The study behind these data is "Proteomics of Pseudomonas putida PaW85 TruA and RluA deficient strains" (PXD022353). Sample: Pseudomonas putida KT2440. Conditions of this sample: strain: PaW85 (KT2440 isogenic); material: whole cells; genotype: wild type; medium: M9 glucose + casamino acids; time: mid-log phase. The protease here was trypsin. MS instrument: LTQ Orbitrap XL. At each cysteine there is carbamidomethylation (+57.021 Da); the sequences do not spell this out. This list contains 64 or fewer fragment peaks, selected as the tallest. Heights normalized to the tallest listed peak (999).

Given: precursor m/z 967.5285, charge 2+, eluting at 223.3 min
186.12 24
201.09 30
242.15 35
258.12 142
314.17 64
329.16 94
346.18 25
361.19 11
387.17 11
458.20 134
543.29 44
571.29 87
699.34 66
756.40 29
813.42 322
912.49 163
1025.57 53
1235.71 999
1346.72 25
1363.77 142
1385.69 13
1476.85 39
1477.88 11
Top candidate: AWAELQPLLVGPLAEGNR
Reliability: 99%
PTMs: none
Elemental formula: C88H140N24O25
Theoretical neutral mass: 1933.0421 Da
Explained intensity: 95%
Bonds covered: 10 of 17
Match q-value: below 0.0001
Organism: Pseudomonas putida
Observed mass: 1933.042 Da
Labelled peaks: 1235.71 is y12; 813.42 is y8; 912.49 is y9; 1363.77 is y13; 258.12 is b2; 458.20 is b4; 329.16 is b3; 571.29 is b5; 699.34 is b6; 314.17 is internal-AEL; 1025.57 is y10; 1476.85 is y14; 242.15 is internal-LQ; 201.09 is internal-AE; 756.40 is y7; 346.18 is y3; 387.17 is internal-WAE